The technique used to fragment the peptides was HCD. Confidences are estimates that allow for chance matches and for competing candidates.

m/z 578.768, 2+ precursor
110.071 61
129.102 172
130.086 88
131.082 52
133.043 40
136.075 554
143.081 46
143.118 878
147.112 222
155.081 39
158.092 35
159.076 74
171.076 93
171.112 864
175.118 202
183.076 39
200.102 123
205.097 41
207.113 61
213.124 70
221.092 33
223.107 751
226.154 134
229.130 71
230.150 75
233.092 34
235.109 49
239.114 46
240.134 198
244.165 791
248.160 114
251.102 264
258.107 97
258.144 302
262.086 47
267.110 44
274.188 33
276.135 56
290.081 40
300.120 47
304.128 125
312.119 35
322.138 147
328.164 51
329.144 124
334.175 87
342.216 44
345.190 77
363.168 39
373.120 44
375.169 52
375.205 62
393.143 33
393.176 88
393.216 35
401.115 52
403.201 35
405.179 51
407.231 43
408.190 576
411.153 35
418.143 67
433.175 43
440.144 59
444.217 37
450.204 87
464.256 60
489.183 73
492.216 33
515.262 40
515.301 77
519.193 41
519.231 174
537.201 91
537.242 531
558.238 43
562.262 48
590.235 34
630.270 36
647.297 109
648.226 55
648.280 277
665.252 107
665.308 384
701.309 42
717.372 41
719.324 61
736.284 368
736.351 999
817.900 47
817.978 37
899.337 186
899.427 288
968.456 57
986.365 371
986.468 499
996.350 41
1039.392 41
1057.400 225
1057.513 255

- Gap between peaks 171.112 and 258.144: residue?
  Gap: 87.032 | Match: serine (S) | Residue mass: 87.032

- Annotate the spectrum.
  y1: 147.11
y2: 248.16
y3: 408.19
b2: 171.11
b3: 258.14
y1-H2O: 129.10
y1-NH3: 130.09
b3-H2O: 240.13
b4-H2O: 403.20
a2: 143.12
a3: 230.15
int ASY-H2O: 304.13
int ASY: 322.14
int AQE: 329.14
int YAQ: 363.17
int ASYA: 393.18
immonium C(cam): 133.04
immonium Y: 136.08

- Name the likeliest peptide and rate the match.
  VASYAQEC[Carbamidomethyl]TK
Probability: 0.99
Competing matches: none close

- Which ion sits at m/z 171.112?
  Ion: b2. m/z: 171.112. Corresponds to the first 2 residues (VA), charge 1+.

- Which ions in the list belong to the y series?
  y1, y2 and y3.